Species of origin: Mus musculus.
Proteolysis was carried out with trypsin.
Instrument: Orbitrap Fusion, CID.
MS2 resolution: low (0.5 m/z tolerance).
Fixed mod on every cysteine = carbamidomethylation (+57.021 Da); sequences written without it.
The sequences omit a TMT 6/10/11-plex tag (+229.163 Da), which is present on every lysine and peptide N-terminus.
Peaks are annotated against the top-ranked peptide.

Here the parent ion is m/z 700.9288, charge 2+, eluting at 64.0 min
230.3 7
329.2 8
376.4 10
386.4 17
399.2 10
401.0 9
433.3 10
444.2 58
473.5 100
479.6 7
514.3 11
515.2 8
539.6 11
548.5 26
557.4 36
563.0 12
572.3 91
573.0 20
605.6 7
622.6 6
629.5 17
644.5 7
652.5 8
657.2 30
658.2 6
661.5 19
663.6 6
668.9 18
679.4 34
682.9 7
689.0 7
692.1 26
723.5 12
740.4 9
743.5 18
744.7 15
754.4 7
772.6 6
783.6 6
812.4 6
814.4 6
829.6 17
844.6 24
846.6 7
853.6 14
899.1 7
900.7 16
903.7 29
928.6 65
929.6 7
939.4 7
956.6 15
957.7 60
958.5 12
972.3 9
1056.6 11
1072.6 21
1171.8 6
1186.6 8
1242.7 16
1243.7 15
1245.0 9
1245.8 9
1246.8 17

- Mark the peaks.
  b1 at 329.2, y1 at 376.4, b2 at 444.2, y2 at 473.5, y7++ at 479.6, b3 at 557.4, y4 at 629.5, b4 at 644.5, precursor-H2O++ at 692.1, b5-H2O at 754.4, b5 at 772.6, b6-NH3 at 812.4, b6 at 829.6, y6 at 844.6, b7 at 928.6, b7 M+1 at 929.6, y7 at 957.7, y7 M+1 at 958.5, y8 at 1072.6

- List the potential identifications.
  VDISQGVPK
Chance of being right: 99%